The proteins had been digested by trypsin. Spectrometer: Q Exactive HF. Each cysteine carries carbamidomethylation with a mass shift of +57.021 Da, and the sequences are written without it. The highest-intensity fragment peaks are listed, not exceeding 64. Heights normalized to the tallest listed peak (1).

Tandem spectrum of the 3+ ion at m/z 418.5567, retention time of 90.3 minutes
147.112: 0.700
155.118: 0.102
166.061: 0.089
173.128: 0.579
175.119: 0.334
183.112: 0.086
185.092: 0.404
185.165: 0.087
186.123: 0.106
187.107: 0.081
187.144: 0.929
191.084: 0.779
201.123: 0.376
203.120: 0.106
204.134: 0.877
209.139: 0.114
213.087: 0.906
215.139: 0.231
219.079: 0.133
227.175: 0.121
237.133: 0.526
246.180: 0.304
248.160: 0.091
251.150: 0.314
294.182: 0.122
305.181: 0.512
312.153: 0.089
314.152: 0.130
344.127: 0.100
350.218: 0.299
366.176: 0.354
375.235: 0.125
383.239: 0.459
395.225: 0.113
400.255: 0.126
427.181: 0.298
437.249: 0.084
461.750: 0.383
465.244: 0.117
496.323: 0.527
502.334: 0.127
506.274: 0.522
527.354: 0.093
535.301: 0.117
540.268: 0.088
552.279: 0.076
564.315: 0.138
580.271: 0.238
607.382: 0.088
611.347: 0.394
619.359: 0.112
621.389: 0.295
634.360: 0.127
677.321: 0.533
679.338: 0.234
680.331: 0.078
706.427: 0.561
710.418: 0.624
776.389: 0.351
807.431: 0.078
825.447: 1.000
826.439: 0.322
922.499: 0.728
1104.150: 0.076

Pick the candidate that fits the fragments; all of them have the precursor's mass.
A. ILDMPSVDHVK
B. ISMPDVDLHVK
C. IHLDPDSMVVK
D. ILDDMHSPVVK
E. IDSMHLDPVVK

Option B: ISMPDVDLHVK. Matched b and y fragment ions: 4 for A, 10 for B, 4 for C, 4 for D and 3 for E.

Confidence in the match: near certain, 99%
Ion assignments:
m/z 147.112: y1+
m/z 173.128: a2+
m/z 183.112: b2-H2O+
m/z 201.123: b2+
m/z 246.180: y2+
m/z 312.153: internal PDV
m/z 314.152: b3-H2O+
m/z 344.127: internal MPD
m/z 350.218: internal LHV
m/z 366.176: internal DLH
m/z 383.239: y3+
m/z 427.181: internal PDVD
m/z 461.750: y8++
m/z 465.244: internal VDLH
m/z 496.323: y4+
m/z 540.268: internal PDVDL
m/z 611.347: y5+
m/z 677.321: internal PDVDLH
m/z 710.418: y6+
m/z 807.431: y7-H2O+
m/z 825.447: y7+
m/z 922.499: y8+